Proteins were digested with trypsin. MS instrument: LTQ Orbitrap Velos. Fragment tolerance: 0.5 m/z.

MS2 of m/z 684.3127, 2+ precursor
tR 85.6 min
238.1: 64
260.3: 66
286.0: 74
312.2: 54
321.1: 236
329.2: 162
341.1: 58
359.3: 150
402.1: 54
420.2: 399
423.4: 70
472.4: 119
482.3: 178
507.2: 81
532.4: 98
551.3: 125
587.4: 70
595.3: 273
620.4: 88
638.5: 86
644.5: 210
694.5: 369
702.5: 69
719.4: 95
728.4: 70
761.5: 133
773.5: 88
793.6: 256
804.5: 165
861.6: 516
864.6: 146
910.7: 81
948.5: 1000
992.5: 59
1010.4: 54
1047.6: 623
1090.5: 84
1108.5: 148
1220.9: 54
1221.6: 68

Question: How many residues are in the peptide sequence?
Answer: A total of 12 residues.

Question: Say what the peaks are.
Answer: 260.3 y2, 359.3 y3, 472.4 y4, 587.4 y5, 644.5 y6, 804.5 y7, 861.6 y8, 948.5 y9, 1047.6 y10, 321.1 b2, 420.2 b3, 507.2 b4, 1108.5 b10, 1221.6 b11, 595.3 y11-H2O 2+, 402.1 b3-H2O, 1090.5 b10-H2O

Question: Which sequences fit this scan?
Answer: {"C[Carbamidomethyl]C[Carbamidomethyl]VSGC[Carbamidomethyl]GDLVLK": 0.99}

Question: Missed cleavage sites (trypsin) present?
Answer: There are none.